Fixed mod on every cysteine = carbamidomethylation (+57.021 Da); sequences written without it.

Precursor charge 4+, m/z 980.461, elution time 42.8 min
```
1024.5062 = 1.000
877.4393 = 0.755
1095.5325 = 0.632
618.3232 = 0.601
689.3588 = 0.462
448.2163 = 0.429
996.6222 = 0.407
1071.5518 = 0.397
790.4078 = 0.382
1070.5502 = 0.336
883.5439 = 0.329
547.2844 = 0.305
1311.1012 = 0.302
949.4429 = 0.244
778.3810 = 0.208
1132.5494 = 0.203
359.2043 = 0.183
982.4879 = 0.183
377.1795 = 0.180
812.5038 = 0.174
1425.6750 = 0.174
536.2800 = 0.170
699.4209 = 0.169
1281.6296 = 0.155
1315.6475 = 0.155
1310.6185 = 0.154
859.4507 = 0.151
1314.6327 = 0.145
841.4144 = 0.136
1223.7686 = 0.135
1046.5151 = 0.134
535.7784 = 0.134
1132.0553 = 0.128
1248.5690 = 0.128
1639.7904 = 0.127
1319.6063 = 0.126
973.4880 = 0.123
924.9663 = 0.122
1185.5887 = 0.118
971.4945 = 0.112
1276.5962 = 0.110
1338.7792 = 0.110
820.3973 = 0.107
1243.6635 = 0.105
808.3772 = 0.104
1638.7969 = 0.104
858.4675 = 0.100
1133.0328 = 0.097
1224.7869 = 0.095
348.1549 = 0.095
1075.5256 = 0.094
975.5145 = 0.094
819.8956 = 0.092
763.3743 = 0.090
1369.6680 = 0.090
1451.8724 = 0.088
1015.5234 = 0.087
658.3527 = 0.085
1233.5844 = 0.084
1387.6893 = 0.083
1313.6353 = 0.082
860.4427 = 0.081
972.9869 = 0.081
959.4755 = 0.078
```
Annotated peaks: 377.1795 y3, 448.2163 y4, 547.2844 y5, 618.3232 y6, 689.3588 y7, 790.4078 y8, 877.4393 y9, 1024.5062 y10, 1095.5325 y11, 1281.6296 y12, 1425.6750 y14, 348.1549 b3, 949.4429 b8, 1638.7969 b14, 819.8956 b14 2+, 924.9663 b16 2+, 982.4879 b17 2+, 1046.5151 b18 2+, 1132.0553 b20 2+, 808.3772 b21 3+, 1319.6063 b24 2+, 1369.6680 b12-NH3, 973.4880 b17-H2O 2+, 1311.1012 b24-NH3 2+, 820.3973 b14 2+ 13C, 1132.5494 b20 2+ 13C, 1639.7904 b14 13C
Peptide candidates:
* AFEASEKWPNLIHDPLDQGNCAGSWAFSTAAVASDR - 99%
Mods: only the fixed ones
Formula: C172H252N48O56S
Calculated mass: 3917.8068 Da
Residues whose order the peaks leave open: A1-E3, A4-W8, P9-D14, P15-L16, G19-N20, G23-S24, S34-R36

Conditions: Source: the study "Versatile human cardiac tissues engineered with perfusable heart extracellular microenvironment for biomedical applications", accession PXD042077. This sample is of Sus scrofa domesticus origin. The sample: material: decellularized heart extracellular matrix hydrogel. Protease for the digest: trypsin. Instrument: Q Exactive HF, HCD.